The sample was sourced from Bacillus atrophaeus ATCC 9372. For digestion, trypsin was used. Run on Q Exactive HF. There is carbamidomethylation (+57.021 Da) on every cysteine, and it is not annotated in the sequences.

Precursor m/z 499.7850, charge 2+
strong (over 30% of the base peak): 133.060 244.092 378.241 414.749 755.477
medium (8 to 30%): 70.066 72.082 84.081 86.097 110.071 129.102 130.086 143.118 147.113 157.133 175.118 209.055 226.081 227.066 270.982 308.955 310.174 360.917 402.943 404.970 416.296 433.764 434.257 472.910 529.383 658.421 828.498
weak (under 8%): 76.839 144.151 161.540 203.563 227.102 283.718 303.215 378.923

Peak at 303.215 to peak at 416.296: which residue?
Taking the difference yields 113.081, in agreement with leucine or isoleucine (L/I), residue mass 113.084.

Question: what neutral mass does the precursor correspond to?
997.555 Da; that is (m/z − 1.00728) times 2.

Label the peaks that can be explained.
175.118 (y1+), 303.215 (y2+), 416.296 (y3+), 529.383 (y4+), 658.421 (y5+), 755.477 (y6+), 378.241 (y6++), 244.092 (b2+), 226.081 (b2-H2O+), 227.066 (b2-NH3+), 227.102 (int(PE)), 70.066 (imm(P)), 84.081 (imm(K-NH3)), 86.097 (imm(L/I))

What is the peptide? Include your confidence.
DQPELIKR
Posterior probability: 99%

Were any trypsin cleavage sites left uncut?
1; cleavage was missed after K7.

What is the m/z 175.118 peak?
What appears at m/z 175.118 is y1+, namely the last residue (R), charge 1+.

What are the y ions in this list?
y1, y2, y3, y4, y5 and y6.